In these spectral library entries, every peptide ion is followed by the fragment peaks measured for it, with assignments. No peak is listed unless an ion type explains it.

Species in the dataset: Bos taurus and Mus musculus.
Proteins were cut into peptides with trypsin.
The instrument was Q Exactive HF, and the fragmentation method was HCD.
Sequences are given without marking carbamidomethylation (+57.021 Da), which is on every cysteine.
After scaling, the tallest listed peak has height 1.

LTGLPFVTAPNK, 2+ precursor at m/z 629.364
87.06		0.18 <Imm-N>;
120.08		0.78 <Imm-F>;
129.10		0.48 <y1-H2O>;
130.09		0.17 <y1-NH3>;
147.11		0.30 <y1>;
187.14		0.57 <a2>;
197.13		0.29 <b2-H2O>;
212.10		0.12 <internal PN>;
215.14		0.49 <b2>;
217.14		0.33 <internal PF-CO>;
244.16		0.08 <a3>;
245.13		0.29 <internal PF>;
254.15		1.00 <b3-H2O>;
272.16		0.44 <b3>;
344.20		0.19 <internal PFV>;
358.21		0.69 <y3>;
429.24		0.18 <y4>;
516.28		0.13 <internal PFVTA>;
530.29		0.25 <y5>;
776.43		0.09 <y7>;
873.48		0.78 <y8>;
1043.59		0.09 <y10>
Confidence: 99%